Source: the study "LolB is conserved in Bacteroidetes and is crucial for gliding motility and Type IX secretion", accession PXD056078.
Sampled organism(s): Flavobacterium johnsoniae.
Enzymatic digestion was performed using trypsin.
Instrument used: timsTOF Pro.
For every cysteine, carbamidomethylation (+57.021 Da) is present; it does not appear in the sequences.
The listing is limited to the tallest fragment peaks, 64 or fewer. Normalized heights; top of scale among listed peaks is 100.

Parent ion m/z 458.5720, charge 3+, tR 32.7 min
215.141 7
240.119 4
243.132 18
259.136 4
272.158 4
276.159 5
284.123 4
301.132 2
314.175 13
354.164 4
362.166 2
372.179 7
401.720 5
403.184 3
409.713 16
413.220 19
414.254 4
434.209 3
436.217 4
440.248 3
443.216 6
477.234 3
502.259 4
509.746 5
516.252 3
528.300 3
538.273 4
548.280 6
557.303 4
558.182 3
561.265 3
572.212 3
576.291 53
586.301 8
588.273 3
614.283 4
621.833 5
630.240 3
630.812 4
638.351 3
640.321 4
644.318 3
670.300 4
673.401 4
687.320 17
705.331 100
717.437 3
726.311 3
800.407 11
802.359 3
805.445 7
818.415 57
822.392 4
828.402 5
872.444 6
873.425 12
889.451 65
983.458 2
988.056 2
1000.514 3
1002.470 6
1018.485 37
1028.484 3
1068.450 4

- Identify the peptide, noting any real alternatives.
  IELEALEYHTR
P(correct): 99%
Competing matches: -

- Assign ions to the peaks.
  705.331: y_5
889.451: y_7
818.415: y_6
576.291: y_4
1018.485: y_8
413.220: y_3
243.132: b_2
687.320: y_5-18
409.713: y_6^2
800.407: y_6-18
215.141: a_2
509.746: y_8^2
259.136: y_2-17
436.217: y_7-18^2
630.812: y_10^2
477.234: internal ALEY

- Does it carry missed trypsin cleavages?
  Zero.

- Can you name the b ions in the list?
  b2.